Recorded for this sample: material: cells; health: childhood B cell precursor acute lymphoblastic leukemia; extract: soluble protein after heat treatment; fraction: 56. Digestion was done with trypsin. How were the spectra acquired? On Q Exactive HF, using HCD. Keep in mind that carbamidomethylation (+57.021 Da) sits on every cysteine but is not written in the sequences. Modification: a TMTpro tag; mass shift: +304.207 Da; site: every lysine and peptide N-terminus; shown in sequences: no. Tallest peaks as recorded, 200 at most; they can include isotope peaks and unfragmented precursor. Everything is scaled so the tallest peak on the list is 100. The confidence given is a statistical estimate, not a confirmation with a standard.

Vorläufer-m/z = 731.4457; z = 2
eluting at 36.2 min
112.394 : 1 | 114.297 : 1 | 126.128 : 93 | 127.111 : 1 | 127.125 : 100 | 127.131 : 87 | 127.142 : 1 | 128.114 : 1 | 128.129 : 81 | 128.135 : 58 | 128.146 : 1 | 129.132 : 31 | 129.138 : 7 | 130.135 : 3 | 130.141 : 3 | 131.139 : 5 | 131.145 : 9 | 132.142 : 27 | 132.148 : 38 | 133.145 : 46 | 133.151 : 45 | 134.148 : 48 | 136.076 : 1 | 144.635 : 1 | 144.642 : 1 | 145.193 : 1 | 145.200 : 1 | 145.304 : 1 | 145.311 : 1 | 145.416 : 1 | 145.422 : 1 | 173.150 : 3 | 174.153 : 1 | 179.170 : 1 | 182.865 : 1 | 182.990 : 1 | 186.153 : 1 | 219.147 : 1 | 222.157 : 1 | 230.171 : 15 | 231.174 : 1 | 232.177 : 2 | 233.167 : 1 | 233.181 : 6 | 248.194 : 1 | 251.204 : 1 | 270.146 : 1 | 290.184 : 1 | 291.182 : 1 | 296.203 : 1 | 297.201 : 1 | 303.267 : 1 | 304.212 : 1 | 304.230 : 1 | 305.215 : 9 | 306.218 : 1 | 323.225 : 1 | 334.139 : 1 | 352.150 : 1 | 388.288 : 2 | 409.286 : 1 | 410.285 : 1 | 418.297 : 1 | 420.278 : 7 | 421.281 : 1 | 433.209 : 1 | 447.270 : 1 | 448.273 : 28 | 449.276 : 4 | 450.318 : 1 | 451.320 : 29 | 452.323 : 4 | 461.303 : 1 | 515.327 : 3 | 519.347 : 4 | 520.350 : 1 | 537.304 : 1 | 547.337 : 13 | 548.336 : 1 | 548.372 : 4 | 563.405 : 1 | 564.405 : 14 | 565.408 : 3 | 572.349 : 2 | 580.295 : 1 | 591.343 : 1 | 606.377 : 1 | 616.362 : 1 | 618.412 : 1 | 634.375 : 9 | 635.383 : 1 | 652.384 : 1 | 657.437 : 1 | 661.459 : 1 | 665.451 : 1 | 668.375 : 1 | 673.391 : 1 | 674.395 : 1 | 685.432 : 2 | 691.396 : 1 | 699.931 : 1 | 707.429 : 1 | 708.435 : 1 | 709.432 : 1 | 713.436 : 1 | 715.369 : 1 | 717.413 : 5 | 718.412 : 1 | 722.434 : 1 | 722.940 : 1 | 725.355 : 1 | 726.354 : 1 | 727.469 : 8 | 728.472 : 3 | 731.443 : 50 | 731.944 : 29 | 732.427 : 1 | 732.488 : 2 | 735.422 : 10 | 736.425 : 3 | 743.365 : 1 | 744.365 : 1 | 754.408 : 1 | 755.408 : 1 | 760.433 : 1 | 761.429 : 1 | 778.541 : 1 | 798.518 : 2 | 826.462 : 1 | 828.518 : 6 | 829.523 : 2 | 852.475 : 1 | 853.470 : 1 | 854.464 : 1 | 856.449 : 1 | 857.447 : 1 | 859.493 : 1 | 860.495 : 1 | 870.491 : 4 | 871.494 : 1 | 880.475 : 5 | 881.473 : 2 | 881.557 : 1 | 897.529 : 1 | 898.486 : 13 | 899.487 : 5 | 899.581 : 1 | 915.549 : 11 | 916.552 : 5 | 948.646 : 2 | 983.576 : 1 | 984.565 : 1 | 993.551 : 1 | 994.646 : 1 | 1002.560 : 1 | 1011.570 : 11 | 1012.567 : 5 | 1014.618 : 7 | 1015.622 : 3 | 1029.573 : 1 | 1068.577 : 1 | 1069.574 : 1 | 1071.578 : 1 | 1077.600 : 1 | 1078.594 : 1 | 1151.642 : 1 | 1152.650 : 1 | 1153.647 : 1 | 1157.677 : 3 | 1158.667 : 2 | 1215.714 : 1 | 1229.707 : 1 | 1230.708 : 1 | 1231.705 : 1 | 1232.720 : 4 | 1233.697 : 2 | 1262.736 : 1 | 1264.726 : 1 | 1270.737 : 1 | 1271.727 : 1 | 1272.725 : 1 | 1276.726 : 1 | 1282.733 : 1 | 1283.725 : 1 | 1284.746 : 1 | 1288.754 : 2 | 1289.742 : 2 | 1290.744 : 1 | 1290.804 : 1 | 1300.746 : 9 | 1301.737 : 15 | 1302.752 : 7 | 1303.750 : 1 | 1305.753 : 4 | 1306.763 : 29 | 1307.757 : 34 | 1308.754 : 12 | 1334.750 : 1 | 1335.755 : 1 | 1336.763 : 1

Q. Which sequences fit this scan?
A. {"E(me)VSTYIK": "90%"}

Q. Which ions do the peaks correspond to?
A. 126.128 -> reporter ion, 127.125 -> reporter ion, 127.131 -> reporter ion, 128.129 -> reporter ion, 128.135 -> reporter ion, 129.132 -> reporter ion, 129.138 -> reporter ion, 130.135 -> reporter ion, 130.141 -> reporter ion, 131.139 -> reporter ion, 131.145 -> reporter ion, 132.142 -> reporter ion, 132.148 -> reporter ion, 133.145 -> reporter ion, 133.151 -> reporter ion, 134.148 -> reporter ion, 136.076 -> imm. Y, 305.215 -> intact tag, 306.218 -> intact tag iso1, 334.139 -> int STY-H2O, 352.150 -> int STY, 420.278 -> a_1, 421.281 -> a_1 iso1, 448.273 -> b_1, 449.276 -> b_1 iso1, 451.320 -> y_1, 452.323 -> y_1 iso1, 519.347 -> a_2, 520.350 -> a_2 iso1, 547.337 -> b_2, 548.336 -> b_2 iso1, 564.405 -> y_2, 565.408 -> y_2 iso1, 606.377 -> a_3, 616.362 -> b_3-H2O, 634.375 -> b_3, 635.383 -> b_3 iso1, 707.429 -> a_4, 708.435 -> a_4 iso1, 717.413 -> b_4-H2O, 718.412 -> b_4-H2O iso1, 722.434 -> prec-H2O++, 722.940 -> prec-H2O++ iso1, 727.469 -> y_3, 728.472 -> y_3 iso1, 731.443 -> prec++, 731.944 -> prec++ iso1, 735.422 -> b_4, 736.425 -> b_4 iso1, 828.518 -> y_4, 829.523 -> y_4 iso1, 870.491 -> a_5, 871.494 -> a_5 iso1, 880.475 -> b_5-H2O, 881.473 -> b_5-H2O iso1, 898.486 -> b_5, 899.487 -> b_5 iso1, 915.549 -> y_5, 916.552 -> y_5 iso1, 983.576 -> a_6, 993.551 -> b_6-H2O, 1011.570 -> b_6, 1012.567 -> b_6 iso1, 1014.618 -> y_6, 1015.622 -> y_6 iso1

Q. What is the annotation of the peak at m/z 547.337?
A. mz=547.337; ion=b_2; description=the first 2 residues (EV), charge 1+

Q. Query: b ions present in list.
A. b1, b2, b3, b4, b5 and b6.

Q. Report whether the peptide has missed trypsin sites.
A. Zero missed sites.

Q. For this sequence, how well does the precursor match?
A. The m/z calculates to 731.4441, so the error is +2.2 ppm.